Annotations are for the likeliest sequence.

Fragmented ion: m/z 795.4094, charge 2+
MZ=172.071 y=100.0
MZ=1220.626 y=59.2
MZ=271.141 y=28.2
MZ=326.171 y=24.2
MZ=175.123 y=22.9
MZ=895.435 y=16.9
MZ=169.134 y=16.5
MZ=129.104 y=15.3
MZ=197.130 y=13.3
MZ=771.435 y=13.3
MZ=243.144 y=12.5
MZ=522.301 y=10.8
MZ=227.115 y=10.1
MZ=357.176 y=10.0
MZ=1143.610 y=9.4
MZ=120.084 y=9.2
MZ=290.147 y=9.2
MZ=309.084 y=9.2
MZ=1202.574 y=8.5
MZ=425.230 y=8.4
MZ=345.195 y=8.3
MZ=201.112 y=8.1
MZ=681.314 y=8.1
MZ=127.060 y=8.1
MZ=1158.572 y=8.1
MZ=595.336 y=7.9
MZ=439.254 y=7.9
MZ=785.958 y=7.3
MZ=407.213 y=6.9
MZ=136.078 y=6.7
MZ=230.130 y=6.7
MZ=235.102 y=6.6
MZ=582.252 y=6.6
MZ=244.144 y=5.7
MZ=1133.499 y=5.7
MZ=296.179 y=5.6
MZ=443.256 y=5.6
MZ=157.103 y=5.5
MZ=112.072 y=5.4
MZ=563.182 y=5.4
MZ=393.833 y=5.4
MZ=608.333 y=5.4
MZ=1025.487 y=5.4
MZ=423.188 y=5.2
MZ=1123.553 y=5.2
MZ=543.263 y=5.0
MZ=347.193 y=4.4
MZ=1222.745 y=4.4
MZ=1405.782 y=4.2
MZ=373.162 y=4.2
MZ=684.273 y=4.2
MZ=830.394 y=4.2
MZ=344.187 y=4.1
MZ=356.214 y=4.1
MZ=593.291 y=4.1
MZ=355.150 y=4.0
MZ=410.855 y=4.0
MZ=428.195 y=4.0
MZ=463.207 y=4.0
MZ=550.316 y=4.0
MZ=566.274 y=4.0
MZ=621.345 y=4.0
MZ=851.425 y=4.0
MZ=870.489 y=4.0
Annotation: {"y2": 290.147, "y4": 582.252, "y5": 681.314, "y7": 895.435, "y9": 1123.553, "y10": 1220.626, "b2": 172.071, "b3": 271.141, "a3": 243.144, "int PVE": 326.171, "int PVEI": 439.254, "Y immonium": 136.078}
Best candidate: GNVVPVEITVYEDR [0.99]
Mods: none
Theoretical neutral mass: 1588.8097 Da
Error: -3.4 ppm
Cleavages seen: 8 of 13
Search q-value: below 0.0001
Protein match: Large ribosomal subunit protein uL11 (rplK, Q9LAK6)
Organism: Corynebacterium glutamicum
Residues the ladder does not order: G1-N2, V6-E7, I8-T9, Y11-E12, D13-R14

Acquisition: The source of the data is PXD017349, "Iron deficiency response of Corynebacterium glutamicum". Species: Corynebacterium glutamicum ATCC 13032. Sample details: strain: ATCC 13032; genotype: wild type; material: cells; medium: glucose minimal medium; time: late exponential phase; treatment: regular iron; dose: 36 µM iron. Cleavage enzyme: trypsin. The instrument in this experiment was TripleTOF 6600.